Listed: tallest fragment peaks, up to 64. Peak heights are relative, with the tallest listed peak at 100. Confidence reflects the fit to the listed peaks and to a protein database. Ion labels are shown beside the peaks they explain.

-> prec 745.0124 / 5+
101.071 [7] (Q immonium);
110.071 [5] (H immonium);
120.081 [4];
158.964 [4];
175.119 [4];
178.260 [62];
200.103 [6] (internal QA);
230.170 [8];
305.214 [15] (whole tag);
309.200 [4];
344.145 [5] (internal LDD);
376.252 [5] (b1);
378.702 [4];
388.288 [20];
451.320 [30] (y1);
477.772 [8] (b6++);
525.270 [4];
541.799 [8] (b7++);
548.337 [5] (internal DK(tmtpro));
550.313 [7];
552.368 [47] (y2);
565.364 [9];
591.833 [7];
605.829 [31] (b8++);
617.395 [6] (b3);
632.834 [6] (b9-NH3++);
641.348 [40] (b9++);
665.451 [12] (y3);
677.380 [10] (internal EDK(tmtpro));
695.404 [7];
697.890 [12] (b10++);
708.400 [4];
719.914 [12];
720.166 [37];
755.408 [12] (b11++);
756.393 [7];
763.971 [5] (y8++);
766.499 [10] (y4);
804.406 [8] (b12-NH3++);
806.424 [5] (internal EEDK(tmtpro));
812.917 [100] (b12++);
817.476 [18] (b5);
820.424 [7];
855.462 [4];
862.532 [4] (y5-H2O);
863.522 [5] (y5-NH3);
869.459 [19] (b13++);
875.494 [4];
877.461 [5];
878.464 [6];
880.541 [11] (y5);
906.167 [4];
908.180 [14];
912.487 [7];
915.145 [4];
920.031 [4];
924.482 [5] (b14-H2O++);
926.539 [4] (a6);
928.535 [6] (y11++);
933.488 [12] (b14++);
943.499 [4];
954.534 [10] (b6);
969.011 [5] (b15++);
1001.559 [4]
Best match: (tmtpro)-ALQEAHQQALDDLQAEEDK(tmtpro)VNTLTK(tmtpro)
Chance of being right: 0.99
PTMs: a TMTpro tag on the N-terminus, a TMTpro tag on K19 and a TMTpro tag on K25; Molecular formula: C142[13C]21H269N37[15N]6O54; Calculated monoisotopic mass: 3720.0152 Da; Precursor mass error: +2.8 ppm; Share of listed intensity explained: 65%; Precursor neutral mass: 3720.026 Da

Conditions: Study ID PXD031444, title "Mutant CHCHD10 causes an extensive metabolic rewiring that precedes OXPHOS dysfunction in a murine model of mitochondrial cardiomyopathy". Biological source: Mus musculus. Conditions of this sample: material: heart. The peptides come from proteins digested with trypsin. MS/MS on Orbitrap Fusion Lumos, fragmentation by HCD.